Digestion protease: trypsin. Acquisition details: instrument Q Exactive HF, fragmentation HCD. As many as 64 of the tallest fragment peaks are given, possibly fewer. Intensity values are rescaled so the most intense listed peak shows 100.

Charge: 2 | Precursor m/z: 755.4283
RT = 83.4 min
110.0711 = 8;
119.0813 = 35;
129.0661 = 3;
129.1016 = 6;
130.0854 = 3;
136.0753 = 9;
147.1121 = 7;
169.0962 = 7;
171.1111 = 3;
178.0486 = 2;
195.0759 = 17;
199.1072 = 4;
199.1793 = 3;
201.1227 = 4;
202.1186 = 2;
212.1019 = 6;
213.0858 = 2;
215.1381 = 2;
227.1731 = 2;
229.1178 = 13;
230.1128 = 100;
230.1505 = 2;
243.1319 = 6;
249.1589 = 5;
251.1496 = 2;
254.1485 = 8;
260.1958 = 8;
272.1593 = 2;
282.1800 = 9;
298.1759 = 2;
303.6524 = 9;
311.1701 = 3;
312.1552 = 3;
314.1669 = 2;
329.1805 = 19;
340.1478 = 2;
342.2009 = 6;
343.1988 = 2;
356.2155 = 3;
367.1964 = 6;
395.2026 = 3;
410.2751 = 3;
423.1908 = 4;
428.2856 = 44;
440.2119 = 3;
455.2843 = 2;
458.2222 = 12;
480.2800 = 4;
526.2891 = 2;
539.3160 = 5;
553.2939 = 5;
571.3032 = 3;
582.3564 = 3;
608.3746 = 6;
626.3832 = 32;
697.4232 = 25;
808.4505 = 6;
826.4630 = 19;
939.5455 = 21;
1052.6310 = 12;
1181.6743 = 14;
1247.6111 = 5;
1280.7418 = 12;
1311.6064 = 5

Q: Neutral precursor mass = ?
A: The expression (m/z − 1.00728) × 2 evaluates to 1508.842 Da.

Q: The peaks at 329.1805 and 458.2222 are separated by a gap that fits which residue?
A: Measured gap 129.0417 versus residue mass 129.0426: a match to glutamate (E).

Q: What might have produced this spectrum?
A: TQVELLEAPTPALK
ID confidence: secure
Competing matches: none close

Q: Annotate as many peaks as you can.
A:
147.1121 → y1 +K
260.1958 → y2 +L
428.2856 → y4 +PA
626.3832 → y6 +PT
697.4232 → y7 +A
826.4630 → y8 +E
939.5455 → y9 +L
1052.6310 → y10 +L
1181.6743 → y11 +E
1280.7418 → y12 +V
230.1128 → b2 +TQ
329.1805 → b3 +V
458.2222 → b4 +E
571.3032 → b5 +L
129.1016 → y1-18
130.0854 → y1-17
410.2751 → y4-18
608.3746 → y6-18
808.4505 → y8-18
212.1019 → b2-18
213.0858 → b2-17
311.1701 → b3-18
312.1552 → b3-17
440.2119 → b4-18
553.2939 → b5-18
202.1186 → a2
169.0962 → internal AP
171.1111 → internal PT-28
199.1072 → internal PT
199.1793 → internal LL-28
201.1227 → internal VE-28
215.1381 → internal EL-28
227.1731 → internal LL
229.1178 → internal VE
243.1319 → internal EL
282.1800 → internal PAL
314.1669 → internal LEA
342.2009 → internal VEL
356.2155 → internal ELL
367.1964 → internal APTP
455.2843 → internal VELL
480.2800 → internal PTPAL

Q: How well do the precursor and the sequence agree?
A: Using the theoretical m/z of 755.4298, one obtains an error of -2.0 ppm.